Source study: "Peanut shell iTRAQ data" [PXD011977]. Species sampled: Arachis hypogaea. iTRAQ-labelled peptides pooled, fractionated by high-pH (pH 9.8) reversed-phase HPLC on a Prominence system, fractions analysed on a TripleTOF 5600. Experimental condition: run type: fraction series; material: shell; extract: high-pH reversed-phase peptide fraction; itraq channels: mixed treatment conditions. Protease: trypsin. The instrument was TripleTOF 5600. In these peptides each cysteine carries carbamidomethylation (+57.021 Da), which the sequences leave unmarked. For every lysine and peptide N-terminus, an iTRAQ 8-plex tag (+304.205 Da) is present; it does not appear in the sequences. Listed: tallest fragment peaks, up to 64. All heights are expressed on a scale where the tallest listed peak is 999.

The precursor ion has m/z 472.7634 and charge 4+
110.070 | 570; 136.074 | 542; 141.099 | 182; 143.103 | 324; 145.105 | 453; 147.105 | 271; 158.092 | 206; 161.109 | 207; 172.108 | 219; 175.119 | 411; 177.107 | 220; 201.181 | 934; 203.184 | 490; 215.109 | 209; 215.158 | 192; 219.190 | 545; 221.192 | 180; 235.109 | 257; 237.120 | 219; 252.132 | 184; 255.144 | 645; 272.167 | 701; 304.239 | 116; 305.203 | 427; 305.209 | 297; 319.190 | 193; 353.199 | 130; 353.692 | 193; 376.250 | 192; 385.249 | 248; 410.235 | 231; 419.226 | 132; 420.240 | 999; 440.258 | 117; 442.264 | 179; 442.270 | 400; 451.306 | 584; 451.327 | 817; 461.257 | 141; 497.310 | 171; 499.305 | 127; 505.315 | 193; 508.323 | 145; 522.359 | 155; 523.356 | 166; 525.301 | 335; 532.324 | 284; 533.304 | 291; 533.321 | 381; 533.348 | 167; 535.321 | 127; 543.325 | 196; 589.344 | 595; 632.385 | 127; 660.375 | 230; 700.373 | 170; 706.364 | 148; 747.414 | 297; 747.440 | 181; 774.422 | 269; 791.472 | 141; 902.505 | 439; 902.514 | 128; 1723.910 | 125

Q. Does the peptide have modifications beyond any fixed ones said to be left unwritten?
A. No modification to report.

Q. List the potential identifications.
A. HTYITPPGQGFLPR, secure

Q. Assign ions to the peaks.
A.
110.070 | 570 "imm. H"; 136.074 | 542 "imm. Y"; 141.099 | 182 "unknown"; 143.103 | 324 "unknown"; 145.105 | 453 "unknown"; 147.105 | 271 "unknown"; 158.092 | 206 "y1-NH3"; 161.109 | 207 "unknown"; 172.108 | 219 "unknown"; 175.119 | 411 "y1"; 177.107 | 220 "unknown"; 201.181 | 934 "unknown"; 203.184 | 490 "unknown"; 215.109 | 209 "unknown"; 215.158 | 192 "unknown"; 219.190 | 545 "unknown"; 221.192 | 180 "unknown"; 235.109 | 257 "unknown"; 237.120 | 219 "unknown"; 252.132 | 184 "internal PPG"; 255.144 | 645 "y2-NH3"; 272.167 | 701 "y2"; 304.239 | 116 "unknown"; 305.203 | 427 "unknown"; 305.209 | 297 "cleaved tag"; 319.190 | 193 "unknown"; 353.199 | 130 "unknown"; 353.692 | 193 "b3++"; 376.250 | 192 "unknown"; 385.249 | 248 "y3"; 410.235 | 231 "b4++"; 419.226 | 132 "unknown"; 420.240 | 999 "unknown"; 440.258 | 117 "unknown"; 442.264 | 179 "unknown"; 442.270 | 400 "b1"; 451.306 | 584 "unknown"; 451.327 | 817 "unknown"; 461.257 | 141 "unknown"; 497.310 | 171 "unknown"; 499.305 | 127 "unknown"; 505.315 | 193 "unknown"; 508.323 | 145 "unknown"; 522.359 | 155 "unknown"; 523.356 | 166 "unknown"; 525.301 | 335 "b2-H2O"; 532.324 | 284 "y4"; 533.304 | 291 "unknown"; 533.321 | 381 "unknown"; 533.348 | 167 "unknown"; 535.321 | 127 "unknown"; 543.325 | 196 "b2"; 589.344 | 595 "y5"; 632.385 | 127 "unknown"; 660.375 | 230 "unknown"; 700.373 | 170 "y6-NH3"; 706.364 | 148 "unknown"; 747.414 | 297 "unknown"; 747.440 | 181 "unknown"; 774.422 | 269 "y7"; 791.472 | 141 "unknown"; 902.505 | 439 "b5-H2O"; 902.514 | 128 "unknown"; 1723.910 | 125 "unknown"

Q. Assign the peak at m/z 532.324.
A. m/z 532.324 corresponds to y4, i.e. the last 4 residues (FLPR), charge 1+.

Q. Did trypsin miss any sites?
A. Missed cleavages: none.